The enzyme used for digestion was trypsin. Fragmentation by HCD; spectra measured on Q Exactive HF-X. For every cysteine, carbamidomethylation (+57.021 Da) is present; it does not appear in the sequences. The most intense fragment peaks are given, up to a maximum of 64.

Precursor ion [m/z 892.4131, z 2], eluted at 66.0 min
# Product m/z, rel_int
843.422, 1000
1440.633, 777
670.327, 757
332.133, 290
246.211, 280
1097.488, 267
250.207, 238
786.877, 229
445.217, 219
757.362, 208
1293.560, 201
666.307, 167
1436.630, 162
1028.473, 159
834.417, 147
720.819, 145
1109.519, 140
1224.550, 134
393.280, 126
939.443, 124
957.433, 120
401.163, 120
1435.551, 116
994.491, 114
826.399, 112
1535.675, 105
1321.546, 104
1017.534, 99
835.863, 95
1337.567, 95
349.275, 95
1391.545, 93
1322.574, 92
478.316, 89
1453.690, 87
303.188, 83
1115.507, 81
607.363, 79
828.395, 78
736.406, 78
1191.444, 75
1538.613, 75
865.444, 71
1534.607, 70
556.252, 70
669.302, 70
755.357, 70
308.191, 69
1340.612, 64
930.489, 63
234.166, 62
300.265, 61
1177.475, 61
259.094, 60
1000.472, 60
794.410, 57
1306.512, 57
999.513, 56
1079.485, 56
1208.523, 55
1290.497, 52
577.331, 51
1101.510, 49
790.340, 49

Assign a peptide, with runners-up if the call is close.
  LK(+4)FS(ph)DDEEEEEVVK(+4) | 99%

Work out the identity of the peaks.
| m/z | ion |
|---|---|
| 250.21 | y2 |
| 349.28 | y3 |
| 478.32 | y4 |
| 607.36 | y5 |
| 736.41 | y6 |
| 865.44 | y7 |
| 994.49 | y8 |
| 1109.52 | y9 |
| 1224.55 | y10 |
| 1391.55 | y11 |
| 1538.61 | y12 |
| 835.86 | y13++ |
| 246.21 | b2 |
| 393.28 | b3 |
| 790.34 | b6 |
| 1177.48 | b9 |
| 1306.51 | b10 |
| 1435.55 | b11 |
| 1534.61 | b12 |
| 1293.56 | y11-H3PO4 |
| 1440.63 | y12-H3PO4 |
| 720.82 | y12-H3PO4++ |
| 786.88 | y13-H3PO4++ |
| 577.33 | b5-H3PO4 |
| 1079.49 | b9-H3PO4 |
| 1208.52 | b10-H3PO4 |
| 1337.57 | b11-H3PO4 |
| 1436.63 | b12-H3PO4 |
| 843.42 | p-H3PO4++ |
| 259.09 | internal EE |

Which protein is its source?
Protein PRRC2B (PRRC2B, Q5JSZ5), residues 385 to 398.

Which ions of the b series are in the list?
b2, b3, b6, b9, b10, b11 and b12.

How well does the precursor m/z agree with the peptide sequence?
The computed m/z is 892.4099; the error is therefore +3.6 ppm.